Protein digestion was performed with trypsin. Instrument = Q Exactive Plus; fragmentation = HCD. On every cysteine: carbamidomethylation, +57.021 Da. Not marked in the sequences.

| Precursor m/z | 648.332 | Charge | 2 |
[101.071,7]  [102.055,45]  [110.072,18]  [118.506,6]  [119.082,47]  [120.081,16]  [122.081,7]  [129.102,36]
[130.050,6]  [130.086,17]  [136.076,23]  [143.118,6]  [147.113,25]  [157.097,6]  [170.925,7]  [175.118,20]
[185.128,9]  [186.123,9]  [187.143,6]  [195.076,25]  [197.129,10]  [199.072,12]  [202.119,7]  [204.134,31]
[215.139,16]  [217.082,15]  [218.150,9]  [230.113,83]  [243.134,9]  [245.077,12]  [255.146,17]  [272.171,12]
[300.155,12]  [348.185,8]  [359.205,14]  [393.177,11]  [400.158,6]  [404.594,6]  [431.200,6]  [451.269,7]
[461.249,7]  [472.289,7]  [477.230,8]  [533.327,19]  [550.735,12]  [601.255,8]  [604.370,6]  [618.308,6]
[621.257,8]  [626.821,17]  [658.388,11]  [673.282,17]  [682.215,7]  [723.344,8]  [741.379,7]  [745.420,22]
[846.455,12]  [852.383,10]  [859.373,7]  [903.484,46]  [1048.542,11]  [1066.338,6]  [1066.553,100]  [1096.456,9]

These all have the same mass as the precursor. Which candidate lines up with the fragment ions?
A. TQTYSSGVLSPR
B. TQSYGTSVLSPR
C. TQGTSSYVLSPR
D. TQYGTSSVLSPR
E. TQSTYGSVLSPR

D, i.e. TQYGTSSVLSPR.

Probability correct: 0.99
Peaks accounted for: y1 (175.118) | y2 (272.171) | y3 (359.205) | y4 (472.289) | y6 (658.388) | y7 (745.420) | y8 (846.455) | y9 (903.484) | y10 (1066.553) | b2 (230.113) | b3 (393.177) | y2-NH3 (255.146) | y10-H2O (1048.542) | b6-NH3 (621.257) | a2 (202.119) | Q immonium (101.071) | Y immonium (136.076)